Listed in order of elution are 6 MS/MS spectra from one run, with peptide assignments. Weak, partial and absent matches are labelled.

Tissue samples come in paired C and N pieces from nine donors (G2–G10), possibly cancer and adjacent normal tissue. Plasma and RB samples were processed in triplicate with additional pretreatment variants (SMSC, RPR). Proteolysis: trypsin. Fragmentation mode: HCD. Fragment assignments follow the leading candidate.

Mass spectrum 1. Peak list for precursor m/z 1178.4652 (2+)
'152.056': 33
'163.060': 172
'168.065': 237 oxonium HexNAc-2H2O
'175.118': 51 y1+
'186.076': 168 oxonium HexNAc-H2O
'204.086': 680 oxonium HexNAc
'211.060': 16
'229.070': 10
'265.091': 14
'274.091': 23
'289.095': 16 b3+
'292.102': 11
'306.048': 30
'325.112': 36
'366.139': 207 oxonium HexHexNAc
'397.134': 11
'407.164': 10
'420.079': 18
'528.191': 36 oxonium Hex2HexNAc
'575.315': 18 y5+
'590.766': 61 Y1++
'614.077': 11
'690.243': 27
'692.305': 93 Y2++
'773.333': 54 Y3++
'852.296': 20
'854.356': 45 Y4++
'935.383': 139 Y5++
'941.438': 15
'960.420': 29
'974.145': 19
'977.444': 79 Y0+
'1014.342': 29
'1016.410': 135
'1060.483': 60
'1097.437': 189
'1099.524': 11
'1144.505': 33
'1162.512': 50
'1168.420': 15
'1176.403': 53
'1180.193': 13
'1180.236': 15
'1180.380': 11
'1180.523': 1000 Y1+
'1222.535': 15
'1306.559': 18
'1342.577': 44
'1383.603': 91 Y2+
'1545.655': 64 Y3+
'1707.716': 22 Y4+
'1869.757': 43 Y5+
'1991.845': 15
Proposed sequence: C(cam)GANGTIER with an N-glycan of about 1378 Da, composition not settled
Confidence: 90%
Not ruled out: none found

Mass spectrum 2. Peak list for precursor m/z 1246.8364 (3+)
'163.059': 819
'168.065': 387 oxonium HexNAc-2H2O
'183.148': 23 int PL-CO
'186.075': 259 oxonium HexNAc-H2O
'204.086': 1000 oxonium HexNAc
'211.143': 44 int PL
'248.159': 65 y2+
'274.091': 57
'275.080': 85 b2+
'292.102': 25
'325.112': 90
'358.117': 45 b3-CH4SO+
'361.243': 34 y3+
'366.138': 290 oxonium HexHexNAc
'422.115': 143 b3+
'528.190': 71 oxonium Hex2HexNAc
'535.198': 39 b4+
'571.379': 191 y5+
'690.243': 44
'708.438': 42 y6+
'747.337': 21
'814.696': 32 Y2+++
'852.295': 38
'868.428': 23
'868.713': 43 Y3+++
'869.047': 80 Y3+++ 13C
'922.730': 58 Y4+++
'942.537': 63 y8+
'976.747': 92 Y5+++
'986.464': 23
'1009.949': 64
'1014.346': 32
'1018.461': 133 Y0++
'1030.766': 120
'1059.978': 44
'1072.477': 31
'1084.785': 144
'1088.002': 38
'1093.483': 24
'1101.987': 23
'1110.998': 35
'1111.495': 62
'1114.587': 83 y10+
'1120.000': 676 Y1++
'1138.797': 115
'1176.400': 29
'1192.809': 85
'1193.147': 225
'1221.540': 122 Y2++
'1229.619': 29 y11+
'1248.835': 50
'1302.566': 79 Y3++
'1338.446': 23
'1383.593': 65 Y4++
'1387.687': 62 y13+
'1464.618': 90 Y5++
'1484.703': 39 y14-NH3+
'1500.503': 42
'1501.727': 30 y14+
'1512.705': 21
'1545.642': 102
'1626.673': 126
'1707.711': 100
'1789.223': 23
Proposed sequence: C(cam)NM(ox)INGTDGDSFHPLITK with an N-glycan of about 1703 Da, composition not settled
Confidence: 90%
Not ruled out: none found

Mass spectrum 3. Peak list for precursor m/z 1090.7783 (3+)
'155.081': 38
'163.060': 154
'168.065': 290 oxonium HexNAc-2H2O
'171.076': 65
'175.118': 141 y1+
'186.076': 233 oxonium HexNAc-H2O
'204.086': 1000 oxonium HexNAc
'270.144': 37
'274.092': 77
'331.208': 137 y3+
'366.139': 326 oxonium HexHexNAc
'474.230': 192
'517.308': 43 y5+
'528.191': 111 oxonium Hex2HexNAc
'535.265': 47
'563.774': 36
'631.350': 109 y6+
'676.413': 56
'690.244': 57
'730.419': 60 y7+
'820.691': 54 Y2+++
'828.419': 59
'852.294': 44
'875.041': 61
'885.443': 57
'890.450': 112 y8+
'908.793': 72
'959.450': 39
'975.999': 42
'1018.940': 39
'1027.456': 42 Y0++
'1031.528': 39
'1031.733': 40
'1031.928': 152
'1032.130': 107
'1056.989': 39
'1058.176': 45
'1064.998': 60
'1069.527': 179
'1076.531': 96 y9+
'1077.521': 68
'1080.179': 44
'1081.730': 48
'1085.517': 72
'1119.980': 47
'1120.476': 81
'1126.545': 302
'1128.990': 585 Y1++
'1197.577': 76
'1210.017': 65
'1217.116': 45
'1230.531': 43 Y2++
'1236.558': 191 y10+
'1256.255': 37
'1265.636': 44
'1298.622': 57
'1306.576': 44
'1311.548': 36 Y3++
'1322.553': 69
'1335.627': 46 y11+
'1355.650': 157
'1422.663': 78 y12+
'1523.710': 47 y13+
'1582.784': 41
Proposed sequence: QC(cam)NQTSVC(cam)WC(cam)VNSVGVR with an N-glycan of about 1216 Da, composition not settled
Confidence: 90%
Not ruled out: none found

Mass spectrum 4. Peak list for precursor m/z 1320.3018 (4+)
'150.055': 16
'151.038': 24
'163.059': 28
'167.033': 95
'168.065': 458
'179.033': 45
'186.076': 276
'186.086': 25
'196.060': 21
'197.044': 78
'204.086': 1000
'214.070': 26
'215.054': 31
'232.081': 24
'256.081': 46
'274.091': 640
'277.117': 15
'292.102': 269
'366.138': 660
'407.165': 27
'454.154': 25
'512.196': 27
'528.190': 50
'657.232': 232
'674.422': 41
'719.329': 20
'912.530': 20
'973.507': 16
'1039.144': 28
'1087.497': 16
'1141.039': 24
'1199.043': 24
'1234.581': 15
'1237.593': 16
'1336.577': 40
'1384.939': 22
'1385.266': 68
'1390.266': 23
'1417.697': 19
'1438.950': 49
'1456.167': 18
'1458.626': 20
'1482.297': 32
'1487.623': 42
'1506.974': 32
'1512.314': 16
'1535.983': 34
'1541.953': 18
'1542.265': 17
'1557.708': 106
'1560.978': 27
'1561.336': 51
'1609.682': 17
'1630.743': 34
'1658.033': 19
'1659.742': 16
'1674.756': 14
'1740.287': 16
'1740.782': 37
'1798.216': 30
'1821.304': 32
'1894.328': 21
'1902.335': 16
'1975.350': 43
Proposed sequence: not identified

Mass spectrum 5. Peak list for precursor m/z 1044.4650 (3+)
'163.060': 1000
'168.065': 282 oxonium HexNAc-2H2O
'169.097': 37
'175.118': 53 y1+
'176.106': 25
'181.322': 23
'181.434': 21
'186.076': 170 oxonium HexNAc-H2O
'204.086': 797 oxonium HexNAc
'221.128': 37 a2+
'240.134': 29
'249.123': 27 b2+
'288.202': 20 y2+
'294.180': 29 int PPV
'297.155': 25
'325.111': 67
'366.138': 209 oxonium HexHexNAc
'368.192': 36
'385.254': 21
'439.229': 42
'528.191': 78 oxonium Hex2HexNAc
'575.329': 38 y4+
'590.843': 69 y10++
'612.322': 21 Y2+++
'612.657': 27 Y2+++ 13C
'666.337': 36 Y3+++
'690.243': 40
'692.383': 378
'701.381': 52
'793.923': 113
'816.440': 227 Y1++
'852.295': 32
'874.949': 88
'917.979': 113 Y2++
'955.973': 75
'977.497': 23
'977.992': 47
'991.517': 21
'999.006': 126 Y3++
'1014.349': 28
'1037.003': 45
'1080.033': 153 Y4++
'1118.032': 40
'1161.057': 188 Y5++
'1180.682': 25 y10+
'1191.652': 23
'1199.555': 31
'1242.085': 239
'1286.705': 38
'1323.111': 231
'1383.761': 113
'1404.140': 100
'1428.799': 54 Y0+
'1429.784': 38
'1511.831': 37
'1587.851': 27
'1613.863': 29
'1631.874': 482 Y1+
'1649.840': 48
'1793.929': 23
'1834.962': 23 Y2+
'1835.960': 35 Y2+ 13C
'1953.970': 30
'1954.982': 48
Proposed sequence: FTPPVVN(HexNAc2Hex8)VTWLR
Confidence: 90%
Not ruled out: none found
Precursor error: -0.2 ppm
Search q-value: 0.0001

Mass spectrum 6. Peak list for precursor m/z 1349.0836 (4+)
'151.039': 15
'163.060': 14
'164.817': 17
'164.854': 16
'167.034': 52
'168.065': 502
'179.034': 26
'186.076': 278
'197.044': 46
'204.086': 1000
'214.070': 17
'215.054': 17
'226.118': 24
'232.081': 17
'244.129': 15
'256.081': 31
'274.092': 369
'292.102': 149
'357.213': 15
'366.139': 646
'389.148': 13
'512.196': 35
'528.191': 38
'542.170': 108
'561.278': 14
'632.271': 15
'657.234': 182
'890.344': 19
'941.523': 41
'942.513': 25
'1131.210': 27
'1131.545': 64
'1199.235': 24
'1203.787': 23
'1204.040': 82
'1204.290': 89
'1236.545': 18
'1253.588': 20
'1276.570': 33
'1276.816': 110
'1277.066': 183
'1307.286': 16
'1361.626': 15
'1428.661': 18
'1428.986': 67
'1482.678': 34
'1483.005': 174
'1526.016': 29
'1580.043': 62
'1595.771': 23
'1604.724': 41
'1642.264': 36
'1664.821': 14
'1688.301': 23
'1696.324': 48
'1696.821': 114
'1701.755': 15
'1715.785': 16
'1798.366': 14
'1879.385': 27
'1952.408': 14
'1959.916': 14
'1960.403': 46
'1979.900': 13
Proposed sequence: none found